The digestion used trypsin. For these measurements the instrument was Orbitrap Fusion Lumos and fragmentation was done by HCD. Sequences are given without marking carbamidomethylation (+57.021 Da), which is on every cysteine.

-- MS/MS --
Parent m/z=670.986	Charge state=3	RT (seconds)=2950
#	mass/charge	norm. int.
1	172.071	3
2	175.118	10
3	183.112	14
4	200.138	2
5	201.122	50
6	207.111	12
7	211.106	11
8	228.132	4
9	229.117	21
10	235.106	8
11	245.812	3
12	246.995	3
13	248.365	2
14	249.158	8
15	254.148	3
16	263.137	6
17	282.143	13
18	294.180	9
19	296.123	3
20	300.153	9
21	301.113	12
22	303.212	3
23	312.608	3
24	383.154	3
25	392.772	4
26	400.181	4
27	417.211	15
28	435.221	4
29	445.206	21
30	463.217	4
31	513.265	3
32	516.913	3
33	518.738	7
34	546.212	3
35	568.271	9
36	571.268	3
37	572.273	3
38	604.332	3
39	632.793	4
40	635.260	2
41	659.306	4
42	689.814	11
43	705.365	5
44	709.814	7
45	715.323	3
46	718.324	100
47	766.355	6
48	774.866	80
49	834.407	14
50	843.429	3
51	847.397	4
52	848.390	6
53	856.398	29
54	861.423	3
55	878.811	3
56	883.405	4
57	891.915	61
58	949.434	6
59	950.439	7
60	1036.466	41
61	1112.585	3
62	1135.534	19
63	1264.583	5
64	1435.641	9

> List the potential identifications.
EVAYLGNEVSDEECLKR
How sure: 99%

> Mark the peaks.
int. GN at 172.07, y1 at 175.12, y3-NH3++ at 200.14, a2 at 201.12, int. AY-CO at 207.11, b2-H2O at 211.11, b2 at 229.12, int. AY at 235.11, b3-H2O at 282.14, b3 at 300.15, int. GNE at 301.11, y2 at 303.21, int. GNEV at 400.18, a4 at 435.22, b4-H2O at 445.21, b4 at 463.22, y8++ at 518.74, y9++ at 568.27, y14+++ at 571.27, y10++ at 632.79, y11++ at 689.81, y5 at 705.37, y12-NH3++ at 709.81, y12++ at 718.32, y13-NH3++ at 766.36, y13++ at 774.87, y6 at 834.41, y14-H2O++ at 847.40, y14++ at 856.40, y15-NH3++ at 883.41, y15++ at 891.92, y7 at 949.43, y7 iso1 at 950.44, y8 at 1036.47, y9 at 1135.53, y10 at 1264.58